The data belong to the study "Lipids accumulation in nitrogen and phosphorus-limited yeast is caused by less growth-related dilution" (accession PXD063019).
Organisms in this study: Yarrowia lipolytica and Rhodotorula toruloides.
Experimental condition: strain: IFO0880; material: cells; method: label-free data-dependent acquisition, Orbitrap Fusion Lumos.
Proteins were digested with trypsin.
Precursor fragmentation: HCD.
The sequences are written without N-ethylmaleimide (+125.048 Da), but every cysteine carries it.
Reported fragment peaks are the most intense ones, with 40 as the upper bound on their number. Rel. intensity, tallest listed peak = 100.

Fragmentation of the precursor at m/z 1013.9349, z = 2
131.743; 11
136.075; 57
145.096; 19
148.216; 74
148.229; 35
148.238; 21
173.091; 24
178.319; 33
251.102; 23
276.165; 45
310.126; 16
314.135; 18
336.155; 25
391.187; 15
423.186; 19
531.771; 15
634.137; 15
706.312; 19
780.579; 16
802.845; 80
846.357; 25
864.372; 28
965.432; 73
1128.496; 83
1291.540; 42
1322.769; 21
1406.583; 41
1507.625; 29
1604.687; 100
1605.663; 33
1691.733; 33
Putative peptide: TAYSPTDYYTSAEWDTR 99%
Modifications: none
Intensity explained: 73%
Bonds covered: 12 of 16
Stretches of unproven order: T1-A2, S11-A12, E13-W14, T16-R17
Annotated peaks:
Y immonium: 136.075
a2: 145.096
b2: 173.091
internal YS: 251.102
y2: 276.165
internal PTD: 314.135
b3: 336.155
y3: 391.187
b4: 423.186
y5: 706.312
y13^2+: 802.845
y14^2+: 846.357
y7: 864.372
y8: 965.432
y9: 1128.496
y10: 1291.540
y11: 1406.583
y12: 1507.625
y13: 1604.687
y14: 1691.733